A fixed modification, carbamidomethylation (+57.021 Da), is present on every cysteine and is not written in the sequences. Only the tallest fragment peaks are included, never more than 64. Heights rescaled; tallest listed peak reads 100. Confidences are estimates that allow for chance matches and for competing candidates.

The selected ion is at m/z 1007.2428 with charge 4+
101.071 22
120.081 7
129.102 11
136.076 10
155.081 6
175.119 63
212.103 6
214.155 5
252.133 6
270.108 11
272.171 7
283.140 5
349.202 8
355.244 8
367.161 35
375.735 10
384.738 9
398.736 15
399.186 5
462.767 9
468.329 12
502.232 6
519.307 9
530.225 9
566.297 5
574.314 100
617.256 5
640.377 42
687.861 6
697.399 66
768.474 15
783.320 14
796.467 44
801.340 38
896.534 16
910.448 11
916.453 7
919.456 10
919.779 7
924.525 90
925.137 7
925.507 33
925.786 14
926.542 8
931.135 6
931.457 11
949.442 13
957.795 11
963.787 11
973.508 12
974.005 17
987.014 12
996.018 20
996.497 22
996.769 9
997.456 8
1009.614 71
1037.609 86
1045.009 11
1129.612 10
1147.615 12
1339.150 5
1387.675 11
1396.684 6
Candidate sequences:
1. RVVLGDGVQLPPGDYSTT(ph)PGGTLFS(ph)TTPGGTRIIYDR isolated at M+2 [outside chance, 15%]
2. RVVLGDGVQLPPGDYSTT(ph)PGGTLFSTT(ph)PGGTRIIYDR isolated at M+2 [outside chance, 15%]
3. RVVLGDGVQLPPGDYS(ph)TTPGGTLFS(ph)TTPGGTRIIYDR isolated at M+2 [outside chance, 10%]
4. RVVLGDGVQLPPGDYSTT(ph)PGGT(ph)LFSTTPGGTRIIYDR isolated at M+2 [outside chance, 10%]
Localization is not certain.
Observed mass: 4024.942 Da (M+2 peak)
Peak assignments (top candidate):
101.071: Imm-Q
120.081: b(2)-NH3 2+
136.076: Imm-Y
155.081: internal PG
175.119: y(1)
212.103: internal PGG
252.133: internal PPG
270.108: internal PGD
349.202: b(7) 2+
355.244: b(3)
367.161: internal PPGD
398.736: b(8) 2+
462.767: b(9) 2+
468.329: b(4)
519.307: b(10) 2+
530.225: internal PPGDY
566.297: y(4)
574.314: y(10) 2+
617.256: internal PPGDYS
640.377: b(6)
697.399: b(7)
768.474: a(8)
796.467: b(8)
896.534: a(9)
924.525: b(9)
996.018: y(19)-H3PO4 2+
1009.614: a(10)
1037.609: b(10)
1045.009: y(19) 2+
1129.612: y(10)-H2O
1147.615: y(10)

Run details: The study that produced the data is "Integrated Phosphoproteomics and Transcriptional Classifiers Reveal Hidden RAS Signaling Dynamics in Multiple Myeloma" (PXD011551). The sample originates from Homo sapiens. Recorded for this sample: health: multiple myeloma; strain: AMO-1; extract: phosphopeptide enrichment (Fe3+-IMAC). The digestion used trypsin. MS instrument: Q Exactive Plus | fragmentation: HCD.